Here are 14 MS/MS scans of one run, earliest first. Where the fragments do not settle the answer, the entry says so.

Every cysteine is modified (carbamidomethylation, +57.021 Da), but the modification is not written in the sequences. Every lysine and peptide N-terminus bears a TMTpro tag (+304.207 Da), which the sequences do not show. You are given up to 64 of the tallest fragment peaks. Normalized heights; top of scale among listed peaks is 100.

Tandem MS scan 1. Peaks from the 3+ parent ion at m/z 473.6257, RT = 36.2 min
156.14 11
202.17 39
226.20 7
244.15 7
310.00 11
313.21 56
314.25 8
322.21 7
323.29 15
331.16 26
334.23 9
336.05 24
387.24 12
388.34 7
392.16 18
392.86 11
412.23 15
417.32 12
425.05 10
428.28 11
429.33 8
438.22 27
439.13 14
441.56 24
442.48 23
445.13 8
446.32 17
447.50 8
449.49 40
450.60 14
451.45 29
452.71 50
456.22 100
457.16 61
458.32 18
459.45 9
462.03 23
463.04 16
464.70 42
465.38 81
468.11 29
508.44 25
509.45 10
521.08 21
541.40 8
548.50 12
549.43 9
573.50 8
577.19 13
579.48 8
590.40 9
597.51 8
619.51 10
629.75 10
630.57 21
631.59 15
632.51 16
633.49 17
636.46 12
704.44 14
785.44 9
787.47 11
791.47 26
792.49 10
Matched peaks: 226.20: y1^2 | 392.16: b4^2 | 451.45: y1 | 456.22: b5^2 | 508.44: y2 or y6^2 | 541.40: b2 | 636.46: y3
Leading candidate: VHELQGK
Estimated confidence: 90%
Other candidates: none close
Modifications: only the fixed ones
Share of listed intensity explained: 16%

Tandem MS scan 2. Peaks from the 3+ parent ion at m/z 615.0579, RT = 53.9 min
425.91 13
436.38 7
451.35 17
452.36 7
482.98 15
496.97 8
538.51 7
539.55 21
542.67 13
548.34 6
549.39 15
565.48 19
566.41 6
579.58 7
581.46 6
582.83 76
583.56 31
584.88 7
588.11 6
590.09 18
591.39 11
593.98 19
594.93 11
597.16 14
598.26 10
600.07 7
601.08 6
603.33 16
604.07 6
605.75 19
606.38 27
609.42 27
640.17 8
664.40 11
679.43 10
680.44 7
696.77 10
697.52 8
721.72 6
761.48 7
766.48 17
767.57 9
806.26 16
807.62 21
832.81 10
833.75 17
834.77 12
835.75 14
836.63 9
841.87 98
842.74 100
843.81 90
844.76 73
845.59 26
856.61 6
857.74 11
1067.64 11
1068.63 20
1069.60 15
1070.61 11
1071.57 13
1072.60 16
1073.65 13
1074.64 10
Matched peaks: 425.91: b2^2 | 451.35: y1 | 482.98: b3^2 | 539.55: b4^2 | 548.34: y2-NH3 | 565.48: y2 | 566.41: y2 M+1 | 582.83: b5^2 | 609.42: prec-H2O^3 | 640.17: b6^2 | 679.43: y3 | 766.48: y4 | 767.57: y4 M+1
Leading candidate: KINLSNNK
Estimated confidence: 98%
Other candidates: none close
Modifications: only the fixed ones
Share of listed intensity explained: 21%

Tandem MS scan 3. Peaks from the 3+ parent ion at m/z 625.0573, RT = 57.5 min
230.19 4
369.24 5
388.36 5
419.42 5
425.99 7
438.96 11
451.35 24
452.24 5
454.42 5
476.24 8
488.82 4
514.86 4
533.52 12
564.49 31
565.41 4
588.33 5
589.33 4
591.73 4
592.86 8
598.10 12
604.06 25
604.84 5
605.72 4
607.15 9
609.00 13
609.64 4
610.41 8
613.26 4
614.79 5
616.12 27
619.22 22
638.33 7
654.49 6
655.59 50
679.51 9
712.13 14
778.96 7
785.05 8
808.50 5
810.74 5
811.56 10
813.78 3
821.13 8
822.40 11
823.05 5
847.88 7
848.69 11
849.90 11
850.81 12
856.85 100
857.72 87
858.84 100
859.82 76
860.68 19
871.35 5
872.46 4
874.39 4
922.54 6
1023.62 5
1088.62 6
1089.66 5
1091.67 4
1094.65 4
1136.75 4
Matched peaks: 425.99: b2^2 | 451.35: y1 | 452.24: y1 M+1 | 533.52: b4^2 | 564.49: y2 | 565.41: y2 M+1 | 598.10: b5^2 | 619.22: prec-H2O^3 | 655.59: b6^2 | 679.51: y3 | 712.13: b7^2 | 808.50: y4 | 850.81: b2 | 922.54: y5 | 1023.62: y6 | 1136.75: y7
Leading candidate: KLTNEDIK
Estimated confidence: 99%
Other candidates: none close
Modifications: only the fixed ones
Share of listed intensity explained: 24%

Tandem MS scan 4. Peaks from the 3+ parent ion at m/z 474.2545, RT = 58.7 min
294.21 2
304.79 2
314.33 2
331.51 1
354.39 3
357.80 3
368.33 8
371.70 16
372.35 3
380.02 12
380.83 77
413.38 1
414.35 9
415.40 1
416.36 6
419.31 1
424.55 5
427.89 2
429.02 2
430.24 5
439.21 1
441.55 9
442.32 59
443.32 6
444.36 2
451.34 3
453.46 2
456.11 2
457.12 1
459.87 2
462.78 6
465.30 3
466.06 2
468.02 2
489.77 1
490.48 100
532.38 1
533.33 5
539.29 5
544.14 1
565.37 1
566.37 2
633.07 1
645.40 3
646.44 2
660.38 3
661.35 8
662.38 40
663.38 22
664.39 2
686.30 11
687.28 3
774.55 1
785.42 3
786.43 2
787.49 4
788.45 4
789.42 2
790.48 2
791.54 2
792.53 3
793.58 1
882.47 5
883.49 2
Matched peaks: 368.33: b4^2 | 414.35: a1 | 441.55: y7^2 or b5^2 | 490.48: y8^2 | 686.30: y5 | 687.28: y5 M+1 | 785.42: y6 | 786.43: y6 M+1
Leading candidate: HPPVFGFCR
Estimated confidence: 95%
Other candidates: none close
Modifications: only the fixed ones
Share of listed intensity explained: 29%

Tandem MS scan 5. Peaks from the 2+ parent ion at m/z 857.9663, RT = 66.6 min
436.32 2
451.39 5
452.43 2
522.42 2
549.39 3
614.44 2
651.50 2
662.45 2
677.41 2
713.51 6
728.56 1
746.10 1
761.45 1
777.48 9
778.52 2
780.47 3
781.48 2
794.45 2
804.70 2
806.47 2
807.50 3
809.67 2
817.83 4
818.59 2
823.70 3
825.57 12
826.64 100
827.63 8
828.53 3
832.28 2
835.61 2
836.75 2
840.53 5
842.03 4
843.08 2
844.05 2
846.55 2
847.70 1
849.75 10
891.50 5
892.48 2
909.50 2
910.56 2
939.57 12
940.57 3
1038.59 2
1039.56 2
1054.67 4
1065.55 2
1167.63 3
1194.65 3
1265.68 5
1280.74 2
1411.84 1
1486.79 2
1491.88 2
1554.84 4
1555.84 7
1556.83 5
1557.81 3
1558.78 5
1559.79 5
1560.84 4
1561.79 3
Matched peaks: 436.32: b1 | 451.39: y1 | 452.43: y1 M+1 | 549.39: b2 | 780.47: y4 | 781.48: y4 M+1 | 806.47: b4 | 891.50: y5-H2O
Leading candidate: MLQEEEEAK
Estimated confidence: 90%
Other candidates: none close
Modifications: only the fixed ones
Share of listed intensity explained: 7%

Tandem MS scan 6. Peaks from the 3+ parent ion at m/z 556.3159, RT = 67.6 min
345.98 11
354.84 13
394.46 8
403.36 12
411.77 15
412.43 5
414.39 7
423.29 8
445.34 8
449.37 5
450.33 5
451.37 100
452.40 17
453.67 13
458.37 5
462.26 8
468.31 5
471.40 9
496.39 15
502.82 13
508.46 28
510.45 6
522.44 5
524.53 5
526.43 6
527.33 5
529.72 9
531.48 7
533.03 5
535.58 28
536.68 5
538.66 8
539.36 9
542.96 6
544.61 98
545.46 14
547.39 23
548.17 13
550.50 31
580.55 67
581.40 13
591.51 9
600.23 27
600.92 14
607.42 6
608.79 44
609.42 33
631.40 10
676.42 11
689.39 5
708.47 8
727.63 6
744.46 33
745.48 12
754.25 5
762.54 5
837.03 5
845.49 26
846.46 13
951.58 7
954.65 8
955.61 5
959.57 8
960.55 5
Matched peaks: 354.84: y3^2 | 411.77: y4^2 | 423.29: b4^2 | 451.37: y1 | 452.40: y1 M+1 | 462.26: y5^2 | 468.31: b1 | 471.40: b5-H2O^2 | 544.61: b6^2 | 550.50: prec-H2O^3 | 580.55: y2 | 581.40: y2 M+1 | 608.79: b7^2 | 631.40: b2 | 708.47: y3 | 744.46: b3 | 745.48: b3 M+1 | 845.49: b4 | 846.46: b4 M+1 | 959.57: b5 | 960.55: b5 M+1
Leading candidate: YYLTNQEK
Estimated confidence: 99%
Other candidates: none close
Modifications: only the fixed ones
Share of listed intensity explained: 55%

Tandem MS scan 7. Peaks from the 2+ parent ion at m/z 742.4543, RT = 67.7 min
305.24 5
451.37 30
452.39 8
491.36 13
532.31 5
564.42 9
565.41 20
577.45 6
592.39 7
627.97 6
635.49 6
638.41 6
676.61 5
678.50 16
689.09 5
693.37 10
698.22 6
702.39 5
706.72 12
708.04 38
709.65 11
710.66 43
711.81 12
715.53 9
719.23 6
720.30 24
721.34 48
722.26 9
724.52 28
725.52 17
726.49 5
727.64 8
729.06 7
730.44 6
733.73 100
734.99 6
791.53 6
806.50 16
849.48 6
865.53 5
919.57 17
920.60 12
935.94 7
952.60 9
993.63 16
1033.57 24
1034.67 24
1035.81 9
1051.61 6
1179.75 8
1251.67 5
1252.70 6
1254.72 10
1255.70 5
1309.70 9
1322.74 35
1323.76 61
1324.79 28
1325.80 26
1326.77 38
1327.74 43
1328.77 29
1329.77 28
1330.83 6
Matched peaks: 451.37: y1 | 452.39: y1 M+1 | 491.36: b2 | 564.42: a3 | 565.41: y2 | 592.39: b3 | 678.50: y3 | 693.37: b4 | 733.73: prec-H2O^2 | 791.53: y4 | 806.50: b5 | 919.57: b6 | 920.60: b6 M+1 | 993.63: y6 | 1033.57: b7
Leading candidate: GETTLLNK
Estimated confidence: 98%
Other candidates: none close
Modifications: only the fixed ones
Share of listed intensity explained: 29%

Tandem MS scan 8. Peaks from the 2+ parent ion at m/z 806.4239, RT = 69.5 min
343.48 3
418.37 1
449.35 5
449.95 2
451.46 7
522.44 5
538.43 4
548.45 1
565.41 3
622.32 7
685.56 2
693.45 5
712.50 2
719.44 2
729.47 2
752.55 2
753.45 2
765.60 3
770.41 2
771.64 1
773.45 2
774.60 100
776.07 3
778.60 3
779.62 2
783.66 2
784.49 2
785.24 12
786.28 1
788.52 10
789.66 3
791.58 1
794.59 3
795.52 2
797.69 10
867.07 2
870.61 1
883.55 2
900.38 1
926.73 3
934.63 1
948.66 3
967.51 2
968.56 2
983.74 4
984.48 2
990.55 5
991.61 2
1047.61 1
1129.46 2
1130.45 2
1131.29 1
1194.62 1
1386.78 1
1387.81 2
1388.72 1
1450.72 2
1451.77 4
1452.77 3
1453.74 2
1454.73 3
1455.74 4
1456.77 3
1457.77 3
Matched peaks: 451.46: y1 | 565.41: y3 | 622.32: b3 | 797.69: prec-H2O^2 | 990.55: y6 | 991.61: y6 M+1
Leading candidate: TTDMM(+15.99)FGGK
Estimated confidence: 80%
Other candidates: TTDM(+15.99)MFGGK, 10%

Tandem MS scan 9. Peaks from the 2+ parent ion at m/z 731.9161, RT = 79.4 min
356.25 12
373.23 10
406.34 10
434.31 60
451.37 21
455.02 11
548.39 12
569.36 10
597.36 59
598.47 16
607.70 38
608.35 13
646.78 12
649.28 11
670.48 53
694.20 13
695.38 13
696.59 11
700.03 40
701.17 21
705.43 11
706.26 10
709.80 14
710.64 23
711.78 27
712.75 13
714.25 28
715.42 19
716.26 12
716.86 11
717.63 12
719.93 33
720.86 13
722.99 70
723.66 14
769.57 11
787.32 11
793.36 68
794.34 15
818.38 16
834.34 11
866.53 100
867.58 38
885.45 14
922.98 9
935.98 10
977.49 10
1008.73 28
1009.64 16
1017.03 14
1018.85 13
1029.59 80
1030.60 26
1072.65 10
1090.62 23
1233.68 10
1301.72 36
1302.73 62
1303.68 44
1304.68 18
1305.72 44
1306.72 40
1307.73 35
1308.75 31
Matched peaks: 356.25: y3-NH3 | 373.23: y3 | 406.34: a1 | 434.31: b1 | 569.36: a2 | 597.36: b2 | 598.47: b2 M+1 | 670.48: y6 | 722.99: prec-H2O^2 | 769.57: y7 | 793.36: b4 | 794.34: b4 M+1 | 866.53: y8 | 867.58: y8 M+1 | 977.49: b6 | 1029.59: y9 | 1030.60: y9 M+1 | 1072.65: b7-H2O | 1090.62: b7
Leading candidate: EYPVPSLPTR
Estimated confidence: 99%
Other candidates: none close
Modifications: only the fixed ones
Share of listed intensity explained: 43%

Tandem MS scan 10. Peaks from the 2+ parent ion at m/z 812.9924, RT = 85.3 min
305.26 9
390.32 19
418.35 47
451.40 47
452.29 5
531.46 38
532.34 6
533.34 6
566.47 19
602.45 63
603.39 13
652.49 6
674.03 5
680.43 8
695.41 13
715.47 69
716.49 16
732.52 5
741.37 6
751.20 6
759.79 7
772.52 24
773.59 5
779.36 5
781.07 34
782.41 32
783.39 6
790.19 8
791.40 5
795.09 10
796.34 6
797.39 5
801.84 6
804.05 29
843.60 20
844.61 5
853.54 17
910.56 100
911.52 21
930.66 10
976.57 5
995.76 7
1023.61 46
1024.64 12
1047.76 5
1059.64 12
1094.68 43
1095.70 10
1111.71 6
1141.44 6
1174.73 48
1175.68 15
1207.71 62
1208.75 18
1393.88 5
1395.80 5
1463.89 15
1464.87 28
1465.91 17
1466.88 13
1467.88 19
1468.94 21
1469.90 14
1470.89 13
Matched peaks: 390.32: a1 | 418.35: b1 | 451.40: y1 | 452.29: y1 M+1 | 566.47: y2 | 602.45: b3 | 603.39: b3 M+1 | 695.41: y3 | 779.36: y4-NH3 | 796.34: y4 | 804.05: prec-H2O^2 | 930.66: b7 | 1023.61: y7 | 1024.64: y7 M+1 | 1059.64: b8 | 1174.73: b9 | 1175.68: b9 M+1 | 1207.71: y9 | 1208.75: y9 M+1
Leading candidate: LALGGLTEDK
Estimated confidence: 90%
Other candidates: LLAGGLTEDK, 10%
Modifications: only the fixed ones
Share of listed intensity explained: 40%

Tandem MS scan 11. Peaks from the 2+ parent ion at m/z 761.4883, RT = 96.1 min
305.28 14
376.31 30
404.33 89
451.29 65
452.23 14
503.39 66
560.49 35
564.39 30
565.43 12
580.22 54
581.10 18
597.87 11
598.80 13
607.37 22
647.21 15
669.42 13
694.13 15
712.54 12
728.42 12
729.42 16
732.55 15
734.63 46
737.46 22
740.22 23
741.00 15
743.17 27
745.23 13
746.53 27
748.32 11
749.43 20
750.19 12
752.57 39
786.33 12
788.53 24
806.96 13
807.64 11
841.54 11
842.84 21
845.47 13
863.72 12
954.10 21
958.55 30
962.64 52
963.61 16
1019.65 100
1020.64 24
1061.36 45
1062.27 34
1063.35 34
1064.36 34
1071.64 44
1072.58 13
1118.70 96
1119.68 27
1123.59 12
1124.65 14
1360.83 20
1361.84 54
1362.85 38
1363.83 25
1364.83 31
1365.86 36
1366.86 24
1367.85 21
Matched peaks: 376.31: a1 | 404.33: b1 | 451.29: y1 | 452.23: y1 M+1 | 503.39: b2 | 560.49: b3 | 564.39: y2 | 565.43: y2 M+1 | 734.63: y4 | 752.57: prec-H2O^2 | 788.53: b5 | 845.47: b6 | 958.55: b7 | 962.64: y6 | 963.61: y6 M+1 | 1019.65: y7 | 1020.64: y7 M+1 | 1071.64: b8 | 1072.58: b8 M+1 | 1118.70: y8 | 1119.68: y8 M+1
Leading candidate: VVGPMGLLK
Estimated confidence: 99%
Other candidates: none close
Modifications: only the fixed ones
Share of listed intensity explained: 48%

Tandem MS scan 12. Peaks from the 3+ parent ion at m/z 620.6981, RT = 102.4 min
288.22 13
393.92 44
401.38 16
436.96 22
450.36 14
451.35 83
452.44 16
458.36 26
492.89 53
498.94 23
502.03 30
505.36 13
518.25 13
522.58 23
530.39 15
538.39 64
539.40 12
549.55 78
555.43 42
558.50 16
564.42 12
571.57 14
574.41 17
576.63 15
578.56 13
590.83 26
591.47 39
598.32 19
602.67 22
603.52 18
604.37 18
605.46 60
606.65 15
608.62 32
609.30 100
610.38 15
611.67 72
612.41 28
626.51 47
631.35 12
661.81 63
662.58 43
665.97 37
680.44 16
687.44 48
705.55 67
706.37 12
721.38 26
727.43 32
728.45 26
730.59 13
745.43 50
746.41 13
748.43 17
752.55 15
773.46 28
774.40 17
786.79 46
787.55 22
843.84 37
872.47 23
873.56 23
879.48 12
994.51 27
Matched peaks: 288.22: y2 | 401.38: y3 | 492.89: b7-H2O^2 | 502.03: b7^2 | 530.39: y4 | 549.55: b8-H2O^2 | 558.50: b8^2 | 574.41: b3 | 631.35: y5 | 665.97: b10^2 | 687.44: b4 | 730.59: b11^2 | 745.43: y6 | 746.41: y6 M+1 | 786.79: b12^2 or b5 | 843.84: b13^2
Leading candidate: TPALVESLNTEILR
Estimated confidence: 90%
Other candidates: none close
Modifications: only the fixed ones
Share of listed intensity explained: 26%

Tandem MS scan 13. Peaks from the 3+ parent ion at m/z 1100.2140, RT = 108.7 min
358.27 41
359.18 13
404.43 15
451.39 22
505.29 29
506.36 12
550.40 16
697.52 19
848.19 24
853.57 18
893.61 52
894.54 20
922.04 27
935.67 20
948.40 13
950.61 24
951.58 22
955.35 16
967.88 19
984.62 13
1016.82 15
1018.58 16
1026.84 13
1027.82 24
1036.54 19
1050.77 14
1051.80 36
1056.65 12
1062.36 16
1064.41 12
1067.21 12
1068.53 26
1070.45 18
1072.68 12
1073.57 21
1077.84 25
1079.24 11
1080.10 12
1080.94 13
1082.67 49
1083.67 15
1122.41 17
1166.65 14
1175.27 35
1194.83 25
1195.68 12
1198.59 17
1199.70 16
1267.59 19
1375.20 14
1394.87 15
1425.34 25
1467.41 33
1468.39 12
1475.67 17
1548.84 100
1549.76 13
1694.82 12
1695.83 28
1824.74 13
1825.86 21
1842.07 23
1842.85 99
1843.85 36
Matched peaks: 451.39: y1 | 505.29: b2-H2O | 506.36: b2-H2O M+1 | 550.40: y2 | 697.52: y3 | 853.57: b15^2 | 893.61: y5 | 894.54: y5 M+1 | 950.61: y6 | 1016.82: b17^2 | 1051.80: y7 | 1067.21: b18^2 | 1166.65: y8 | 1175.27: b20^2 | 1194.83: b21-H2O^2 | 1198.59: b10 | 1199.70: b10 M+1 | 1267.59: y9 or b11-H2O | 1375.20: b24^2
Leading candidate: AFGSSGGGCISEGYAYYTDTGPVFVK
Estimated confidence: 90%
Other candidates: none close
Modifications: only the fixed ones
Share of listed intensity explained: 29%

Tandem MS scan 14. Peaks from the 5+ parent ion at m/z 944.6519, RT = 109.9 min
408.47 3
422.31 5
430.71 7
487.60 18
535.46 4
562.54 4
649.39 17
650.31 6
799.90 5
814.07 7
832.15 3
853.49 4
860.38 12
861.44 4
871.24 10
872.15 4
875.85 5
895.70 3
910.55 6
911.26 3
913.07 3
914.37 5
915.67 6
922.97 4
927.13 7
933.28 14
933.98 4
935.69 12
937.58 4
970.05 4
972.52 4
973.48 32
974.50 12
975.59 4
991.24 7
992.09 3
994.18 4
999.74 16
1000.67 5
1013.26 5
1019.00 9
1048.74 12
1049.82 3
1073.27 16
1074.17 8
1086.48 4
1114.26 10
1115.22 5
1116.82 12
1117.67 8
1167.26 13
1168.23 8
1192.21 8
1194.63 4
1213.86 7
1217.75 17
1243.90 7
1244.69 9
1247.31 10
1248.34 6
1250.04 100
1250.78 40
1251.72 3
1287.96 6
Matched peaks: 649.39: b3 | 650.31: b3 M+1 | 860.38: b5 | 861.44: b5 M+1 | 871.24: y15^2 | 935.69: y16^2 | 973.48: b6 | 974.50: b6 M+1 | 999.74: y17^2 | 1048.74: b16^2 | 1073.27: y18^2 | 1114.26: b17^2 | 1116.82: y19^2 | 1167.26: y20^2 | 1194.63: y10 | 1244.69: b19^2 | 1247.31: y21^2 | 1250.04: y32^3
Leading candidate: DDNPNLPPFQRPEAEAMCTSFQENPTSFLGHYLHEVAR
Estimated confidence: 90%
Other candidates: none close
Modifications: only the fixed ones
Share of listed intensity explained: 50%

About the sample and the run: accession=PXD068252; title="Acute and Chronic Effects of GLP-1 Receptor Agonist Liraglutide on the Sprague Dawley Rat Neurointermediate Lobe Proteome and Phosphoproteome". The material is from Rattus norvegicus. Study of how the GLP-1 receptor agonist liraglutide changes the proteome and phosphoproteome of the rat neurointermediate lobe of the pituitary. Male and female rats received liraglutide or saline vehicle, either once (4 h) or daily for 14 days. Samples were TMT-labelled, pooled and fractionated. Trypsin digestion, TMTpro 16-plex labelling, high pH reversed-phase fractionation (20 fractions), optional TiO2/FeNTA phosphopeptide enrichment, nano-LC-MS/MS on Orbitrap Fusion Lumos. Recorded for this sample: material: neurointermediate lobe of pituitary; strain: Sprague Dawley; fraction: 10. Peptides were generated by digestion with trypsin. Recorded with CID fragmentation (instrument: Orbitrap Fusion Lumos). MS2 resolution: low (0.5 m/z tolerance).